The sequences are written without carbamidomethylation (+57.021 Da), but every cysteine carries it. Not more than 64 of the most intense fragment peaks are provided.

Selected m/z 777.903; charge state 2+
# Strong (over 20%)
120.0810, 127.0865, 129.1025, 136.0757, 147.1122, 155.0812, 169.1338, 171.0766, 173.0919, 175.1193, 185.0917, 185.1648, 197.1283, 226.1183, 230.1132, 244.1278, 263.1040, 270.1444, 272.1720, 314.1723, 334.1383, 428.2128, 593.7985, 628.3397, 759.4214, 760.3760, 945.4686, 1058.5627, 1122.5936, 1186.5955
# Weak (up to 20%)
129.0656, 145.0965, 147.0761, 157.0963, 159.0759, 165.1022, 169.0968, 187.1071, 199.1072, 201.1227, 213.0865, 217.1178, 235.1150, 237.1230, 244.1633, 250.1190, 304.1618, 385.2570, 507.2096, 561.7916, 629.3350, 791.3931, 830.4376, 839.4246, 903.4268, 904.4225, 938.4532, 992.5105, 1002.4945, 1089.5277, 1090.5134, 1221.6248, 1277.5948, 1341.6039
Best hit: TAPVPSVQM(ox)QDIPR, 99%
Modifications: oxidation on M9
Formula: C66H111N19O22S
Intensity explained: 31%
Bond coverage: 10 of 13
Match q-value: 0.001
Measured neutral mass: 1553.791 Da
Stretches of unproven order: T1-A2, Q8-M9, Q10-D11
Assignments:
* 175.1193 = y1
* 272.1720 = y2
* 385.2570 = y3
* 628.3397 = y5
* 903.4268 = y7
* 1002.4945 = y8
* 1089.5277 = y9
* 1186.5955 = y10
* 593.7985 = y10²⁺
* 173.0919 = b2
* 270.1444 = b3
* 1122.5936 = y10-CH4SO
* 155.0812 = b2-H2O
* 145.0965 = a2
* 904.4225 = y7 13C

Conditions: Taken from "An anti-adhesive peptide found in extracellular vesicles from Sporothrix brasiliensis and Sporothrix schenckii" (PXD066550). In terms of species, the sample is from Sporothrix sp. Extracellular vesicles were isolated from two sporotrichosis agents, Sporothrix brasiliensis and Sporothrix schenckii, grown on solid medium, and their protein cargo was characterised by label-free proteomics to find shared and species-specific components. Three biological replicates per species were run, mostly in technical duplicate. The protein sample was treated with trypsin for digestion. The instrument in this experiment was Orbitrap Exploris 480; ions were fragmented by HCD.